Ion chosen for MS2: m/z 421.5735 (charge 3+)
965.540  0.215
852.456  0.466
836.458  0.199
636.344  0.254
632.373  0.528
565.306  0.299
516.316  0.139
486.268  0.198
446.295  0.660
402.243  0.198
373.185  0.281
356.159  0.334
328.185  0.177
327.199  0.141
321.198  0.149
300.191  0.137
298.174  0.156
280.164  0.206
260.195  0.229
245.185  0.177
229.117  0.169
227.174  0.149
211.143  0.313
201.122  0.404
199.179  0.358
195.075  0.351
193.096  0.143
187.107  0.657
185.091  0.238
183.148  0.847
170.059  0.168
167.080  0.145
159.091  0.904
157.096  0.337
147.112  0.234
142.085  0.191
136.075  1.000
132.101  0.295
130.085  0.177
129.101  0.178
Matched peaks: 147.112 [y1], 260.195 [y2], 446.295 [y3], 632.373 [y4], 852.456 [y6], 965.540 [y7], 185.091 [b2], 298.174 [b3], 129.101 [y1-H2O], 130.085 [y1-NH3], 167.080 [b2-H2O], 280.164 [b3-H2O], 157.096 [a2], 183.148 [int. PI-CO], 199.179 [int. IL-CO], 211.143 [int. PI], 227.174 [int. IL], 300.191 [int. K[+58.0055]I], 373.185 [int. WK[+58.0055]], 486.268 [int. WK[+58.0055]I], 136.075 [imm(Y)], 159.091 [imm(W)]
Likeliest peptide: SPILGYWK[+58.0055]IK [0.75]
Measured neutral mass: 1261.699 Da

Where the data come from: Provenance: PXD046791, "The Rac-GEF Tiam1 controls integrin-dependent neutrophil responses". Organism of origin: Mus musculus. Experimental condition: material: neutrophils; treatment: fMLP; bait GST-Rac1-G15A; extract: GST-Rac1-G15A pull-down, high-pH reversed-phase fractions. Digestion was done with trypsin. Spectra were recorded on Orbitrap Fusion Lumos using HCD fragmentation.